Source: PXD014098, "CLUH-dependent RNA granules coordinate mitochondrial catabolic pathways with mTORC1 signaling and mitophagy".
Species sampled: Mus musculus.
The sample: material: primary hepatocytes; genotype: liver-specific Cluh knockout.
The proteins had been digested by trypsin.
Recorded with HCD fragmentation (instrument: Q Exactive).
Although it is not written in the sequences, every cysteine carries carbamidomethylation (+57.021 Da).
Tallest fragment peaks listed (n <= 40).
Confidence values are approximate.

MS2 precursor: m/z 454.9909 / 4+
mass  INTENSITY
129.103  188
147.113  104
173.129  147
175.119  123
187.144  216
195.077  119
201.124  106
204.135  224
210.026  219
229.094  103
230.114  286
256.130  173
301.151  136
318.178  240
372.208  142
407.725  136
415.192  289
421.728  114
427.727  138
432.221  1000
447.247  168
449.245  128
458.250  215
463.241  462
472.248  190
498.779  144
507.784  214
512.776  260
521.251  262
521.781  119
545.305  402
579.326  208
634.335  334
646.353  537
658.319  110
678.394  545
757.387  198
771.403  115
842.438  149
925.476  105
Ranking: {"ERKDEIATVETINNGK": 0.99}
Mods: none
Formula: C75H129N23O29
Precursor mass error: +1.0 ppm
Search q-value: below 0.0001
Protein: 4-trimethylaminobutyraldehyde dehydrogenase (Aldh9a1, Q9JLJ2)
Organism: Mus musculus
Measured neutral mass: 1815.934 Da
Order not shown by the fragments: E1-E5
Peaks accounted for:
  129.103 y1-H2O
  147.113 y1
  173.129 int(TV-CO)
  201.124 int(TV)
  204.135 y2
  229.094 int(NN)
  301.151 y3-NH3
  318.178 y3
  415.192 y4-NH3
  432.221 y4
  463.241 b8-H2O²⁺
  472.248 b8²⁺
  512.776 b9-H2O²⁺
  521.781 b9²⁺
  545.305 y5
  646.353 y6
  658.319 b5
  757.387 y7-H2O
  771.403 b6
  842.438 b7
  925.476 b8-H2O